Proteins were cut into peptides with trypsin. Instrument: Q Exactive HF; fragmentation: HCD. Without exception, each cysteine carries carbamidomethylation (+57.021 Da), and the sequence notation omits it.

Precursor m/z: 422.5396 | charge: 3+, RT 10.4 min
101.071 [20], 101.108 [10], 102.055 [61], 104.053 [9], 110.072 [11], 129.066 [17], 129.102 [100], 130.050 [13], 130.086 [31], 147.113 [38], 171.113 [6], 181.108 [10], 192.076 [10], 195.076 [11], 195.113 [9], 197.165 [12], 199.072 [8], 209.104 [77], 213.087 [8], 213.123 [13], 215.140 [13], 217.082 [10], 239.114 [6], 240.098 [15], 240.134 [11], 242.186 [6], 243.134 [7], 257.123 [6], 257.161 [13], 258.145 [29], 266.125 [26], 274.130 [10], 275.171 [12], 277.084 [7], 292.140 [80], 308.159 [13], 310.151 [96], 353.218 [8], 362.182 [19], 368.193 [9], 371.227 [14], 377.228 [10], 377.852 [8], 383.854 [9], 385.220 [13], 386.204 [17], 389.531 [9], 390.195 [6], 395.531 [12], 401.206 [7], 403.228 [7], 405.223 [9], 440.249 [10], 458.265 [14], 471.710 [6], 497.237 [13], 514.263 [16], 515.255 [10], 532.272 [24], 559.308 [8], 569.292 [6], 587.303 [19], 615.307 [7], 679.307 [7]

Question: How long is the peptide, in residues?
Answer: 10 residues.

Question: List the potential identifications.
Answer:
1. KLESEM(+15.99)EQQK | almost certain, 99%

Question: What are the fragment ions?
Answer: 101.071 imm. Q, 101.108 a1, 102.055 imm. E, 104.053 imm. M, 129.102 y1-18, 130.086 y1-17, 147.113 y1, 242.186 b2, 257.161 y2-18, 258.145 y2-17, 275.171 y2, 353.218 b3-18, 371.227 b3, 385.220 y3-18, 386.204 y3-17, 401.206 p-64^3+, 403.228 y3, 440.249 b4-18, 458.265 b4, 514.263 y4-18, 532.272 y4, 559.308 a5, 569.292 b5-18, 587.303 b5, 615.307 y5-64, 679.307 y5

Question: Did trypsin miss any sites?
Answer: Missed cleavage count: 1; located after K1.

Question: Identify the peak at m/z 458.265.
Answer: Peak at m/z 458.265, assigned b4: the first 4 residues (KLES), charge 1+.

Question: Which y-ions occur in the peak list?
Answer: y1, y2, y3, y4 and y5.

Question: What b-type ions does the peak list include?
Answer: b2, b3, b4 and b5.